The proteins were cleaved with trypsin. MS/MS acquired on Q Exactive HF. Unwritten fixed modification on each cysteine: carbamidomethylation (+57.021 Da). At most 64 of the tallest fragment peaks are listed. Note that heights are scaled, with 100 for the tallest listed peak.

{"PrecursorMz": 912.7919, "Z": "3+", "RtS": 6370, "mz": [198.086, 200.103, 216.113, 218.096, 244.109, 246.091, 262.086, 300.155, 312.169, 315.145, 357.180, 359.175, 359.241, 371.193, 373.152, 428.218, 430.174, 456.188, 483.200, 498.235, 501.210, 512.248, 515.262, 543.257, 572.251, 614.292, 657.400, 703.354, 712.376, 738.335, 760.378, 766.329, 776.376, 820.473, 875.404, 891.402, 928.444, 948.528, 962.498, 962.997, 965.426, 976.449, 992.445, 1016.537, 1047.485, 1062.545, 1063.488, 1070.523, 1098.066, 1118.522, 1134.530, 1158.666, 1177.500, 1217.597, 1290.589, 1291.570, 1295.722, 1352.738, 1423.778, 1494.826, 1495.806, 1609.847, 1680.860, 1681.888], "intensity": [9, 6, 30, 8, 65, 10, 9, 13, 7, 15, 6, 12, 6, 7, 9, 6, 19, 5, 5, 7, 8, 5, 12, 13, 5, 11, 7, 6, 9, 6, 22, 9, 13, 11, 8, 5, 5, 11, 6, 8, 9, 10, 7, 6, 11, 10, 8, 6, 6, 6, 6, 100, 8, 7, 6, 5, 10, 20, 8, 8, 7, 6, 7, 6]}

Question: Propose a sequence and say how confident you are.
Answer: GWADLAAQGWADAAGHPIQYANLAIR
Reliability: 99%

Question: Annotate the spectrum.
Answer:
| m/z | ion |
|---|---|
| 359.241 | y3 |
| 657.400 | y6 |
| 820.473 | y7 |
| 948.528 | y8 |
| 1158.666 | y10 |
| 1295.722 | y11 |
| 1352.738 | y12 |
| 1423.778 | y13 |
| 1494.826 | y14 |
| 1609.847 | y15 |
| 1680.860 | y16 |
| 962.498 | y18++ |
| 244.109 | b2 |
| 315.145 | b3 |
| 430.174 | b4 |
| 543.257 | b5 |
| 614.292 | b6 |
| 216.113 | a2 |
| 515.262 | a5 |
| 200.103 | AQ internal |
| 300.155 | ADL internal |
| 371.193 | ADLA internal |
| 373.152 | WAD internal |
| 962.997 | y18++ isotope |
Probable second peptide in the scan: NMITGAAQM(ox)DGAILVVAATDGPM(ox)AQTR, 3+, precursor 912.45. Ions: b2 246.091, b3 359.175, y7 776.376, y8 891.402, y9 992.445, y10 1063.488, y11 1134.530, b12 1177.500, b13 1290.589